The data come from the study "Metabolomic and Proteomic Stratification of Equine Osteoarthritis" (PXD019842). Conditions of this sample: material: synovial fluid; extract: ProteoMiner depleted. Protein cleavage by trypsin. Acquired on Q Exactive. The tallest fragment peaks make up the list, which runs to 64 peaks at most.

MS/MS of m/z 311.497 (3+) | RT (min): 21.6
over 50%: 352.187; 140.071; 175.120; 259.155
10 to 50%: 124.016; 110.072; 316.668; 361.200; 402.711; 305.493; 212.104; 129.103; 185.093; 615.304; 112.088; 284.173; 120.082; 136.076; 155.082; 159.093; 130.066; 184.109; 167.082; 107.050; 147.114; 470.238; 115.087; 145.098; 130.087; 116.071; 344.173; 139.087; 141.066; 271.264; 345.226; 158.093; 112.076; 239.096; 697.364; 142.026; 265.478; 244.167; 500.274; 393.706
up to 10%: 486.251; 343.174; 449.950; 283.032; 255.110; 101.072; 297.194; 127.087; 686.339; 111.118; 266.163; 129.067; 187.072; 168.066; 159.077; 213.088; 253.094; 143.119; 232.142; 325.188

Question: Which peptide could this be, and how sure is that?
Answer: QTADRWR, probability 99%

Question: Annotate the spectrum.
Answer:
101.072 a1+
112.088 imm(R-NH3)
158.093 y1-NH3+
159.077 internal AD-CO
159.093 imm(W)
175.120 y1+
187.072 internal AD
212.104 b2-H2O+
213.088 b2-NH3+
259.155 y3++
305.493 precursor-H2O+++
316.668 y4++
343.174 internal ADR
344.173 y2-NH3+
352.187 y5++
361.200 y2+
393.706 y6-H2O++
402.711 y6++
500.274 y3-NH3+
615.304 y4-NH3+
686.339 y5-NH3+

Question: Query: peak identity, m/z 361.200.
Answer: m/z 361.200 corresponds to y2+, i.e. the last 2 residues (WR), charge 1+.

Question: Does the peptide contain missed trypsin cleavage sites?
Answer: 1, C-terminal to R5.